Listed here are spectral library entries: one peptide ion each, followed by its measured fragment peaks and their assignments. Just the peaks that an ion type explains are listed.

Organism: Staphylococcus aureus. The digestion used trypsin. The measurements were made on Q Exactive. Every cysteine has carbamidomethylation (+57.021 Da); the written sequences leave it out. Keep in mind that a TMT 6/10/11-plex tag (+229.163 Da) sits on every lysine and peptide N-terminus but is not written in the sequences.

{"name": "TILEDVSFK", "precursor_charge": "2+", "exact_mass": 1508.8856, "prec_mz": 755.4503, "peak_list": [[120.081, 187, "Imm-F"], [230.170, 999, "intact tag"], [303.223, 160, "a1"], [331.218, 566, "b1"], [358.160, 25, "int(LED)"], [376.276, 500, "y1"], [416.307, 159, "a2"], [426.291, 69, "b2-H2O"], [444.302, 496, "b2"], [523.344, 262, "y2"], [529.391, 63, "a3"], [557.386, 312, "b3"], [592.366, 28, "y3-H2O"], [610.376, 450, "y3"], [658.433, 56, "a4"], [686.429, 290, "b4"], [709.445, 569, "y4"], [783.445, 38, "b5-H2O"], [801.456, 873, "b5"], [824.471, 282, "y5"], [872.529, 59, "a6"], [900.524, 266, "b6"], [935.505, 41, "y6-H2O"], [953.515, 281, "y6"], [969.546, 68, "b7-H2O"], [987.557, 210, "b7"], [1066.598, 353, "y7"], [1106.630, 28, "a8"], [1116.616, 73, "b8-H2O"], [1134.625, 48, "b8"], [1179.684, 200, "y8"]]}
How sure: 99%

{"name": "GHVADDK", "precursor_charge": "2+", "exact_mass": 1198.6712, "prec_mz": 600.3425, "peak_list": [[110.071, 101, "Imm-H"], [209.140, 65, "int(HV-CO)"], [230.170, 999, "intact tag"], [237.134, 60, "int(HV)"], [259.196, 85, "a1"], [287.191, 317, "b1"], [359.249, 17, "y1-NH3"], [376.275, 878, "y1"], [396.255, 300, "a2"], [423.198, 18, "int(HVAD)"], [424.250, 722, "b2"], [491.302, 623, "y2"], [495.323, 234, "a3"], [523.318, 463, "b3"], [566.360, 24, "a4"], [594.356, 216, "b4"], [606.329, 240, "y3"], [677.366, 712, "y4"], [709.382, 569, "b5"], [776.434, 389, "y5"], [824.409, 499, "b6"], [913.493, 221, "y6"]]}
How sure: 99%

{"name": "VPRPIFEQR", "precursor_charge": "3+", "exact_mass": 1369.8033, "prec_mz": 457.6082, "peak_list": [[101.071, 83, "Imm-Q"], [102.055, 47, "Imm-E"], [112.087, 330, "Imm-R-NH3"], [120.081, 285, "Imm-F"], [158.092, 138, "y1-NH3"], [175.119, 548, "y1"], [183.149, 319, "int(PI-CO)"], [211.144, 97, "int(PI)"], [230.170, 314, "intact tag"], [249.123, 41, "int(FE-CO)"], [254.161, 151, "int(PR)"], [277.118, 47, "int(FE)"], [285.167, 62, "y2-H2O"], [286.151, 176, "y2-NH3"], [301.243, 260, "a1"], [303.177, 994, "y2"], [329.238, 999, "b1"], [358.211, 40, "int(PIF)"], [432.220, 136, "y3"], [487.255, 48, "int(PIFE)"], [562.262, 62, "y4-NH3"], [565.365, 643, "b3-NH3"], [579.288, 762, "y4"], [582.392, 470, "b3"], [662.418, 159, "b4-NH3"], [692.372, 225, "y5"], [740.408, 100, "int(PRPIFE)"], [764.534, 190, "a5"], [772.398, 61, "y6-NH3"], [775.502, 112, "b5-NH3"], [789.424, 987, "y6"], [792.529, 195, "b5"], [911.602, 377, "a6"], [939.597, 255, "b6"], [1025.551, 260, "y8-NH3"], [1040.645, 536, "a7"], [1042.578, 331, "y8"], [1068.639, 606, "b7"], [1168.703, 107, "a8"], [1178.686, 60, "b8-H2O"], [1196.702, 129, "b8"]]}
How sure: 99%

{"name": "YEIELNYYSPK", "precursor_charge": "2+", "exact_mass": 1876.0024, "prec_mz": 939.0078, "peak_list": [[136.076, 120, "Imm-Y"], [230.170, 879, "intact tag"], [365.238, 117, "a1"], [376.275, 295, "y1"], [393.233, 207, "b1"], [473.328, 999, "y2"], [494.281, 137, "a2"], [522.276, 545, "b2"], [542.349, 42, "y3-H2O"], [560.360, 358, "y3"], [607.364, 91, "a3"], [635.360, 255, "b3"], [723.423, 193, "y4"], [736.407, 88, "a4"], [764.402, 623, "b4"], [849.490, 41, "a5"], [877.485, 270, "b5"], [886.487, 128, "y5"], [930.003, 57, "parent-H2O^2"], [963.533, 48, "a6"], [991.529, 443, "b6"], [1000.529, 150, "y6"], [1113.614, 116, "y7"], [1126.597, 83, "a7"], [1154.592, 270, "b7"], [1242.654, 91, "y8"], [1289.659, 55, "a8"], [1317.655, 135, "b8"], [1355.743, 65, "y9"], [1386.676, 51, "b9-H2O"], [1404.687, 129, "b9"], [1484.780, 48, "y10"]]}
How sure: 99%

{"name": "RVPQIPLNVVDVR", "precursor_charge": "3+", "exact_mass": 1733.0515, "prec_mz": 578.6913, "peak_list": [[112.087, 13, "Imm-R-NH3"], [158.092, 37, "y1-NH3"], [175.119, 185, "y1"], [183.149, 73, "int(IP-CO)"], [186.124, 29, "int(NV-CO)"], [211.144, 39, "int(IP)"], [214.119, 32, "int(NV)"], [226.119, 33, "int(PQ)"], [257.161, 57, "y2-NH3"], [274.187, 999, "y2"], [325.187, 87, "int(VPQ)"], [372.188, 13, "y3-NH3"], [386.271, 75, "b1"], [389.214, 20, "y3"], [424.256, 44, "int(PLNV)"], [428.214, 14, "int(NVVD)"], [457.345, 36, "a2"], [468.313, 113, "b2-NH3"], [485.340, 22, "b2"], [488.283, 31, "y4"], [582.392, 57, "b3"], [587.351, 29, "y5"], [638.351, 38, "int(PLNVVD)"], [682.456, 281, "a4"], [684.367, 18, "y6-NH3"], [693.424, 126, "b4-NH3"], [701.394, 123, "y6"], [710.451, 376, "b4"], [795.540, 419, "a5"], [806.508, 56, "b5-NH3"], [814.478, 83, "y7"], [823.535, 183, "b5"], [892.593, 24, "a6"], [894.504, 13, "y8-NH3"], [911.530, 294, "y8"], [920.588, 112, "b6"], [1005.678, 67, "a7"], [1024.615, 19, "y9"], [1033.672, 111, "b7"], [1119.722, 48, "a8"], [1130.689, 18, "b8-NH3"], [1147.715, 369, "b8"], [1218.789, 65, "a9"], [1246.783, 105, "b9"], [1249.726, 15, "y11"], [1345.852, 26, "b10"], [1443.851, 27, "b11-NH3"], [1460.879, 256, "b11"]]}
How sure: 99%

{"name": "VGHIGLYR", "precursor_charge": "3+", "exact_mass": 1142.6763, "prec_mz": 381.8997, "peak_list": [[110.072, 976, "Imm-H"], [112.087, 38, "Imm-R-NH3"], [136.076, 335, "Imm-Y"], [143.118, 46, "int(IG-CO)"], [158.092, 99, "y1-NH3"], [167.093, 37, "int(GH-CO)"], [171.113, 40, "int(IG)"], [175.119, 294, "y1"], [195.088, 28, "int(GH)"], [230.170, 182, "intact tag"], [277.155, 17, "int(LY)"], [284.197, 28, "int(IGL)"], [301.244, 143, "a1"], [321.156, 258, "y2-NH3"], [329.239, 211, "b1"], [334.176, 18, "int(GLY)"], [338.182, 82, "y2"], [358.265, 54, "a2"], [386.260, 999, "b2"], [434.240, 27, "y3-NH3"], [451.266, 90, "y3"], [491.261, 74, "y4-NH3"], [495.324, 991, "a3"], [508.288, 962, "y4"], [523.319, 651, "b3"], [604.346, 22, "y5-NH3"], [608.408, 23, "a4"], [621.372, 292, "y5"], [636.402, 12, "b4"], [693.425, 64, "b5"], [758.431, 16, "y6"], [815.453, 26, "y7"]]}
How sure: 99%